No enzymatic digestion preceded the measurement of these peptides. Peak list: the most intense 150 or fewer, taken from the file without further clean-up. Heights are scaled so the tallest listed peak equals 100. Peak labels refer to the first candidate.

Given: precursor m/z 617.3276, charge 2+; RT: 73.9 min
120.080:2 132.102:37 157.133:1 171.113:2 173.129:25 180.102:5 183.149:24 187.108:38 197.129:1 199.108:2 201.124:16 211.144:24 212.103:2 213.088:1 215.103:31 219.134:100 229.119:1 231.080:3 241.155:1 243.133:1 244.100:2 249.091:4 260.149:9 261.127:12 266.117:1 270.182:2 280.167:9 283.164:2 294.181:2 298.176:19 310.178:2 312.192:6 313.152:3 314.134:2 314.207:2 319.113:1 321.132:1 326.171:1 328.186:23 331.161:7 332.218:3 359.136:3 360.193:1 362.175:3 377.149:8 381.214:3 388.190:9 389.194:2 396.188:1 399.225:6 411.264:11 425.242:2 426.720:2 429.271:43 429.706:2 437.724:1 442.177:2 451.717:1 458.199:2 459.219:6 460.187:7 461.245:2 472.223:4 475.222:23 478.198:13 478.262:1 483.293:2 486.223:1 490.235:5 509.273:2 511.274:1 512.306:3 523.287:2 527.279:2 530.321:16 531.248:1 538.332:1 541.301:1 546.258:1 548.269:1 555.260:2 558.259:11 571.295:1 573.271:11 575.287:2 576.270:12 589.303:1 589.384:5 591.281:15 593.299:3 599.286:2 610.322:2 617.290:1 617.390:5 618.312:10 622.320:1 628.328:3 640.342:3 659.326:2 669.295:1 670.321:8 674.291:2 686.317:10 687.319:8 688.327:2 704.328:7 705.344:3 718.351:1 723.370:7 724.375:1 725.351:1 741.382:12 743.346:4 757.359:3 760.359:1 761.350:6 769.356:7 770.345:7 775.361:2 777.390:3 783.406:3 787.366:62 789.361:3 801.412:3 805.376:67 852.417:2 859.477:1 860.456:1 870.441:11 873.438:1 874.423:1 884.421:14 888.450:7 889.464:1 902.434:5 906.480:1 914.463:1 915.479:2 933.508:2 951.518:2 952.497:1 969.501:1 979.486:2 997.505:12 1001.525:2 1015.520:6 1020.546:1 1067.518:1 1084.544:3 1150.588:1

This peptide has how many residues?
Residue count: 11.

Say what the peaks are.
y1 at 132.102 | internal TP-CO at 171.113 | internal PL-CO at 183.149 | internal TP at 199.108 | a2 at 201.124 | internal PL at 211.144 | y2 at 219.134 | b2 at 229.119 | internal M[Oxidation]T-H2O at 231.080 | internal M[Oxidation]T at 249.091 | internal PLS-H2O at 280.167 | internal TPL-H2O at 294.181 | internal PLS at 298.176 | b3-H2O at 310.178 | internal TPL at 312.192 | internal TQT-H2O at 313.152 | y3-H2O at 314.207 | b3 at 328.186 | internal TQT at 331.161 | y3 at 332.218 | internal M[Oxidation]TQ-H2O at 359.136 | internal IVM[Oxidation] at 360.193 | internal M[Oxidation]TQ at 377.149 | internal TPLS at 399.225 | y4-H2O at 411.264 | y4 at 429.271 | internal IVM[Oxidation]T at 461.245 | b4 at 475.222 | internal M[Oxidation]TQT at 478.198 | y5-H2O at 512.306 | y5 at 530.321 | b5-H2O at 558.259 | b5 at 576.270 | b6-H2O at 686.317 | b6-H2O isotope at 687.319 | b6-H2O 2nd isotope at 688.327 | b6 at 704.328 | b7-CH4SO at 741.382 | b7-H2O at 787.366 | b7 at 805.376 | b8-H2O at 884.421 | y8-H2O at 888.450 | b8 at 902.434 | b9-CH4SO at 951.518 | b9-H2O at 997.505 | b9 at 1015.520 | b10-H2O at 1084.544

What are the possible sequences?
1. DIVM[Oxidation]TQTPLSL	near certain

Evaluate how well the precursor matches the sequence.
Compared with the calculated m/z (617.3234), the error amounts to +6.8 ppm.

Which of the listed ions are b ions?
b2, b3, b4, b5, b6, b7, b8 and b9.

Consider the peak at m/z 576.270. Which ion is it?
m/z: 576.270 | Ion: b5 | Description: the first 5 residues (DIVMT), charge 1+

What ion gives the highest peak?
Peak at m/z 219.134, assigned y2: the last 2 residues (SL), charge 1+.